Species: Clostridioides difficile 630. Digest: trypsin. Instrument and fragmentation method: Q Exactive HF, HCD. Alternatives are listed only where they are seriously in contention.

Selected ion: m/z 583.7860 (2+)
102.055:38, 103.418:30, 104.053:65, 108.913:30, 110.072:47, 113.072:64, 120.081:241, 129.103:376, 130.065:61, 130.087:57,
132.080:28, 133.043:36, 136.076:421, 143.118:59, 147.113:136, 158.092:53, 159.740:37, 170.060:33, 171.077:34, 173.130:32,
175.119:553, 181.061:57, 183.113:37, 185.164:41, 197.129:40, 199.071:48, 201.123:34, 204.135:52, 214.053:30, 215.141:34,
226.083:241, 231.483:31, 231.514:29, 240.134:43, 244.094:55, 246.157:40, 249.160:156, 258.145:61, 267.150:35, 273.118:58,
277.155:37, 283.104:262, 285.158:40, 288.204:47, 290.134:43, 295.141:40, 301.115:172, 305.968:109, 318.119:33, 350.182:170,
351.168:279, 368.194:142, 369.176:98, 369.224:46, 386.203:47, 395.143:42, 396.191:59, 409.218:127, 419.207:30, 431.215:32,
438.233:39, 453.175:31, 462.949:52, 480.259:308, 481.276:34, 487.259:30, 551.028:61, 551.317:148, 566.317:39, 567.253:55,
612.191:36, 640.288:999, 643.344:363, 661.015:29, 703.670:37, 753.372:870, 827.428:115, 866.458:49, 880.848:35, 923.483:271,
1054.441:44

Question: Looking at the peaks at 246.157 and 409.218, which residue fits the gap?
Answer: A gap of 163.061 fits tyrosine (Y), residue mass 163.063.

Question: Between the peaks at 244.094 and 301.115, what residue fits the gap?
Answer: A gap of 57.021 fits glycine (G), residue mass 57.021.

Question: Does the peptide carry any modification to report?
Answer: Yes. The peptide carries the following: carbamidomethylation on C6.

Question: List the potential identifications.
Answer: ENGLIC[Carbamidomethyl]AYAR (99%)

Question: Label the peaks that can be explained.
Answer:
640.288 → y5
753.372 → y6
175.119 → y1
136.076 → immonium Y
480.259 → y4
923.483 → y8
283.104 → b3-H2O
226.083 → b2-H2O
301.115 → b3
409.218 → y3
396.191 → b4-H2O
273.118 → a3
244.094 → b2
158.092 → y1-NH3
866.458 → y7
285.158 → internal NGL
246.157 → y2
102.055 → a1
133.043 → immonium C(cam)

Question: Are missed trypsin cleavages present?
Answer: Zero missed sites.

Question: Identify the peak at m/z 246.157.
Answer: For m/z 246.157, the assignment is y2: the last 2 residues (AR), charge 1+.

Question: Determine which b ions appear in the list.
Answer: b2 and b3.

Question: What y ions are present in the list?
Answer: y1, y2, y3, y4, y5, y6, y7 and y8.